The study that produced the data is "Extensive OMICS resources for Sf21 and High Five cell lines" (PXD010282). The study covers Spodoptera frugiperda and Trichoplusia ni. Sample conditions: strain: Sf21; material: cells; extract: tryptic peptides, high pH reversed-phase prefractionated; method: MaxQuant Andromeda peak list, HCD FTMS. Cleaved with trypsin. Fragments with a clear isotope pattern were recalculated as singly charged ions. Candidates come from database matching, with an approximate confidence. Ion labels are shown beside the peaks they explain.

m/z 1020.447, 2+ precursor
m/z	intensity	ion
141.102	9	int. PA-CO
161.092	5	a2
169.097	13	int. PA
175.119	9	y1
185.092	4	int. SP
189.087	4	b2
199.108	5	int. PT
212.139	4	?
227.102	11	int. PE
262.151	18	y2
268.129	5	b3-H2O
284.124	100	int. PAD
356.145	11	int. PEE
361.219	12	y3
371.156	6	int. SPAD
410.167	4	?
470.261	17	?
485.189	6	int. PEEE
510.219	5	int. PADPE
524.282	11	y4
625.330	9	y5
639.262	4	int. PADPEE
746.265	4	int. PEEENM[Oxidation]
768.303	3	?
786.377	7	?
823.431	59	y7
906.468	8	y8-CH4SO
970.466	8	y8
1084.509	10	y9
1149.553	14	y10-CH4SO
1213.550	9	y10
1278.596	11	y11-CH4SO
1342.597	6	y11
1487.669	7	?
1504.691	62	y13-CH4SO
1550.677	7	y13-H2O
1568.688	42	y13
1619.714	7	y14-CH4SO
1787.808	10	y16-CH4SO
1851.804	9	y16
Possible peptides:
#1 TSPADPEEENM[Oxidation]PTTYVSR, probability 99%
Elemental formula: C84H130N22O35S; Monoisotopic mass: 2038.8790 Da; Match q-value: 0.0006; Neutral mass: 2038.879 Da